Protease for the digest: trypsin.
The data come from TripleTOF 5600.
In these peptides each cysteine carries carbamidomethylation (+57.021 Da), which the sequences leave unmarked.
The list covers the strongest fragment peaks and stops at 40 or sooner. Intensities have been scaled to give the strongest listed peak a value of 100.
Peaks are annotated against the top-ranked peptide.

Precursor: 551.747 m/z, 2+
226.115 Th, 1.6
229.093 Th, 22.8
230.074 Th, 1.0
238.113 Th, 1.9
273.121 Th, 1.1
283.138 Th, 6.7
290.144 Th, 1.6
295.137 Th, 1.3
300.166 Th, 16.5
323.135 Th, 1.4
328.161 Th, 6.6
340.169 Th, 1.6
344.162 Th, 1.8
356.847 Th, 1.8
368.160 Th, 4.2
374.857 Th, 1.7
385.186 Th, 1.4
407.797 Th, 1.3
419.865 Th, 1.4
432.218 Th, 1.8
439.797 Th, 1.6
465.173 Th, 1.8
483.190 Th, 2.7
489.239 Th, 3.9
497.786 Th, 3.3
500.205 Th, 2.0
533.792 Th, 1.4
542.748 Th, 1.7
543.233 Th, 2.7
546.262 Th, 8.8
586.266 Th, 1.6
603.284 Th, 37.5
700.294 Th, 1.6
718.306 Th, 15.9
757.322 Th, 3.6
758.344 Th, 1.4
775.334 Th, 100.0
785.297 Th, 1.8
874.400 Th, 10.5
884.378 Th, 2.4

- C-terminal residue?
  R (arginine).

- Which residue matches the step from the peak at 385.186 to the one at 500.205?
  Subtraction gives 115.019, which matches the residue mass of aspartate (D) (115.027).

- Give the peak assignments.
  [(290.144, "y2"), (432.218, "y4"), (489.239, "y5"), (546.262, "y6"), (603.284, "y7"), (718.306, "y8"), (775.334, "y9"), (874.400, "y10"), (229.093, "b3"), (328.161, "b4"), (385.186, "b5"), (500.205, "b6"), (273.121, "y2-NH3"), (344.162, "y3-NH3"), (586.266, "y7-NH3"), (700.294, "y8-H2O"), (757.322, "y9-H2O"), (368.160, "b5-NH3"), (483.190, "b6-NH3"), (300.166, "a4"), (542.748, "precursor-H2O++"), (543.233, "precursor-NH3++")]

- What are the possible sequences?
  {"GGNVGDGGGAADR": "99%"}